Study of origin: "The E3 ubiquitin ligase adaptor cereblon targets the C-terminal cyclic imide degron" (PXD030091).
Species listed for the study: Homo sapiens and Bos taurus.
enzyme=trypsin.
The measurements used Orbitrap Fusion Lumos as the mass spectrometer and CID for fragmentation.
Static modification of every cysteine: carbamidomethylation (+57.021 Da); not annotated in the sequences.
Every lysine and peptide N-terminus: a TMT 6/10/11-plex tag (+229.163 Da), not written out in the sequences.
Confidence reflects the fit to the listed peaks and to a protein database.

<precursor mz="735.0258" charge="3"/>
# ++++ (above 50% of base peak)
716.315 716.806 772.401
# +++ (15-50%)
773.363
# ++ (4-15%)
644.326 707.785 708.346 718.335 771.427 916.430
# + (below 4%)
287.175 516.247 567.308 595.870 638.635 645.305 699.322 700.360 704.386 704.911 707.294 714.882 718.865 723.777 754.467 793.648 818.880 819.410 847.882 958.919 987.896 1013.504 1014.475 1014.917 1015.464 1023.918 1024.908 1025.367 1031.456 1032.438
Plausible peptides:
#1 GPSWDPFRDWYPAHSR | probable, 90%
Modifications: only the fixed ones
Calculated mass: 2202.0598 Da
Explained intensity: 28%
Taxon: Bos taurus
Measured neutral mass: 2202.056 Da
Residues the ladder does not order: P2-D5, P6-R8, W10-Y11, P12-R16
Assignments: 516.25 -> y8^2+, 567.31 -> y5, 644.33 -> b9^2+, 772.40 -> b5, 818.88 -> b11^2+, 916.43 -> y7, 958.92 -> y15^2+, 1014.48 -> y8-NH3, 1031.46 -> y8